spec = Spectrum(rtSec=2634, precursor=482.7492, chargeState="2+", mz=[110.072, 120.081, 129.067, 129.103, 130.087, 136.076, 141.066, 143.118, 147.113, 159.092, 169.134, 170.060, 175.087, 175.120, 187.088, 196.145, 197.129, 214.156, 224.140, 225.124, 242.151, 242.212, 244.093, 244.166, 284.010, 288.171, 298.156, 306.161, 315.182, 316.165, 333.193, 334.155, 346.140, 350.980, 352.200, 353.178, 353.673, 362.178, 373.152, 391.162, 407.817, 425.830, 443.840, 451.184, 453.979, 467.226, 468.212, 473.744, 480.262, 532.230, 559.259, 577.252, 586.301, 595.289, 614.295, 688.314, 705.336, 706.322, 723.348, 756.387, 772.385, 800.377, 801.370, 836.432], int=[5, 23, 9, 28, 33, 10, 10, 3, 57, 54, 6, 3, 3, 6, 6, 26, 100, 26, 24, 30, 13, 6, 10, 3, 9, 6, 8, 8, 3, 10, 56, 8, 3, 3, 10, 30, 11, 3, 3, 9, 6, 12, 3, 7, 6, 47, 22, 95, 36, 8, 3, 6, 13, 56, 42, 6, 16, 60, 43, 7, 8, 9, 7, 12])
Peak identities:
| m/z | ion |
|---|---|
| 147.113 | y_1 |
| 333.193 | y_2 |
| 480.262 | y_3 |
| 595.289 | y_4 |
| 723.348 | y_5 |
| 362.178 | y_5^2 |
| 836.432 | y_6 |
| 242.151 | b_2 |
| 129.103 | y_1-H2O |
| 130.087 | y_1-NH3 |
| 315.182 | y_2-H2O |
| 316.165 | y_2-NH3 |
| 705.336 | y_5-H2O |
| 706.322 | y_5-NH3 |
| 224.140 | b_2-H2O |
| 225.124 | b_2-NH3 |
| 352.200 | b_3-H2O |
| 467.226 | b_4-H2O |
| 468.212 | b_4-NH3 |
| 614.295 | b_5-H2O |
| 800.377 | b_6-H2O |
| 214.156 | a_2 |
| 473.744 | parent-H2O^2 |
| 244.093 | internal QD |
| 306.161 | internal FW-CO |
| 334.155 | internal FW |
| 391.162 | internal QDF |
| 120.081 | imm. F |
| 159.092 | imm. W |
Match: QLQDFWK
How sure: 0.99
Mods: none; Monoisotopic mass: 963.4814 Da; Error: +2.5 ppm; Explained intensity: 70%; Backbone bonds with an ion: 6 of 6; From protein: Sorting nexin-21 (SNX21, Q969T3); Measured neutral mass: 963.484 Da; Order not shown by the fragments: none

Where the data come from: Organism(s): Homo sapiens. Digested with trypsin. Fragmented using HCD.